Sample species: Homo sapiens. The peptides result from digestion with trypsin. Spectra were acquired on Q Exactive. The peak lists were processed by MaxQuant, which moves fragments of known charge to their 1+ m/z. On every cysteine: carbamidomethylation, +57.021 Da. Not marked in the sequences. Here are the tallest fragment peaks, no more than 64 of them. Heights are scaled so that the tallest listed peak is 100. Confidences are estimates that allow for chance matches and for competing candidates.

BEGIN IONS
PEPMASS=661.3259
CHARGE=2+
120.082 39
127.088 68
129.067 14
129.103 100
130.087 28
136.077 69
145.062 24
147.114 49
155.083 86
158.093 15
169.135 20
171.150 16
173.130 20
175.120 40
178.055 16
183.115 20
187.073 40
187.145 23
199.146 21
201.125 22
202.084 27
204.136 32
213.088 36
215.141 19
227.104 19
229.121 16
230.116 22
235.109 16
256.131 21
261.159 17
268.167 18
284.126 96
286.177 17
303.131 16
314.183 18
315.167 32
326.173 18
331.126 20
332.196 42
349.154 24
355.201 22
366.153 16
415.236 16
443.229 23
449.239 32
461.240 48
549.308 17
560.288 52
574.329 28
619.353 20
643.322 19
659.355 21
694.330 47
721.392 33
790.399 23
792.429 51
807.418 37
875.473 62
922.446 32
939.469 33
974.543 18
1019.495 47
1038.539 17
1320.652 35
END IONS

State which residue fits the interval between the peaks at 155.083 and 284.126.
Here the gap is 129.043, a match for glutamate (E) with its residue mass of 129.043.

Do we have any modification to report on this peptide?
Yes. Modification entry: oxidation on M5.

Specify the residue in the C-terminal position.
It is lysine (K).

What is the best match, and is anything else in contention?
GPEVM(+15.99)AFIEQGK
Match confidence: high

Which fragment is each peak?
120.082,imm F
127.088,a2
129.103,y1-H2O
130.087,y1-NH3
147.114,y1
155.083,b2
204.136,y2
256.131,a3
284.126,b3
314.183,y3-H2O
315.167,y3-NH3
326.173,int. PEV
332.196,y3
366.153,int. M(+15.99)AF
443.229,y4-H2O
461.240,y4
574.329,y5
721.392,y6
792.429,y7
875.473,y8-CH4SO
922.446,y8-NH3
939.469,y8
974.543,y9-CH4SO
1038.539,y9

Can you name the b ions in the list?
b2 and b3.